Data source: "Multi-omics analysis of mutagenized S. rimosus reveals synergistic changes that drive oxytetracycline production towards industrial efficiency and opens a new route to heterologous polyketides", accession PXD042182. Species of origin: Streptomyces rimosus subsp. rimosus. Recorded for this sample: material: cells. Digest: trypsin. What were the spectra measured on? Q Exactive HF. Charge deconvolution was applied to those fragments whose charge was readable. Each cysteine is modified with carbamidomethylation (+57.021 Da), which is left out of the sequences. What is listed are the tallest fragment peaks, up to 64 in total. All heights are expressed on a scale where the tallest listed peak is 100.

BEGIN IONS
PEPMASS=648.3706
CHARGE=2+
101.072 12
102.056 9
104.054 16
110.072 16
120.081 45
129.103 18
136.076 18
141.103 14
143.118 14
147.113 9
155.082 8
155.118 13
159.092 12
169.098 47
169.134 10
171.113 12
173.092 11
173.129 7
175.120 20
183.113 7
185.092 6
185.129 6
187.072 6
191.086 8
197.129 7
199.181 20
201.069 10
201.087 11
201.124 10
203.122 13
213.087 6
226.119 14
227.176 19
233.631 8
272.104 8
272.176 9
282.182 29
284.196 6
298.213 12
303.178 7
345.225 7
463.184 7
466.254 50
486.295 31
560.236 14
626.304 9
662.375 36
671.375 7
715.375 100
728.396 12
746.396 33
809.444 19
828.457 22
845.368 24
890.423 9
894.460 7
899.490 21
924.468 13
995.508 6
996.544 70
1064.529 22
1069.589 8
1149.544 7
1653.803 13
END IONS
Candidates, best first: {"LSVPALPGTDAVR": "near certain"}
Elemental formula: C57H98N16O18
Precursor error: +1.7 ppm
Measured neutral mass: 1294.727 Da
Order taken from the database: L1-S2, P7-D10, A11-V12
Identified fragments:
* 173.129 = a2
* 175.120 = y1
* 183.113 = b2-H2O
* 201.124 = b2
* 282.182 = b3-H2O
* 345.225 = y3
* 715.375 = y7
* 828.457 = y8
* 899.490 = y9
* 996.544 = y10